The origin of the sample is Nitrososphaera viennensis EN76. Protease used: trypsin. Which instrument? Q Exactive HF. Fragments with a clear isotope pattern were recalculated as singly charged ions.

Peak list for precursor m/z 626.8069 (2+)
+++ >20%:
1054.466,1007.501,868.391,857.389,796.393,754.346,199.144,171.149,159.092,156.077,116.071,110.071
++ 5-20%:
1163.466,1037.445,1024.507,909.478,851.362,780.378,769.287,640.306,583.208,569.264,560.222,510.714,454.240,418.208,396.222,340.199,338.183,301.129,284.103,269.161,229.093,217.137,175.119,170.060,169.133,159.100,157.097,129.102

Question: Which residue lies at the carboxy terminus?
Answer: H, that is, histidine.

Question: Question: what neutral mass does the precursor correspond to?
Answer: 1251.599 Da [(m/z − 1.00728) × 2].

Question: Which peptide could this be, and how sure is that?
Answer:
1. VVWNNADNAIH | almost certain, 99%

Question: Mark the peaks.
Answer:
110.071	imm. H
156.077	y1
159.092	imm. W
171.149	a2
199.144	b2
229.093	int NN
269.161	y2
301.129	int WN
340.199	y3
454.240	y4
569.264	y5
640.306	y6
754.346	y7
851.362	y8-NH3
868.391	y8
1037.445	y9-NH3
1054.466	y9

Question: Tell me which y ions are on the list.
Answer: y1, y2, y3, y4, y5, y6, y7, y8 and y9.

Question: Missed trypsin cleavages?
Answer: It has none.

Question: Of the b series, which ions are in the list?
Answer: b2.

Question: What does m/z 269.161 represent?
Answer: m/z 269.161 represents y2, namely the last 2 residues (IH), charge 1+.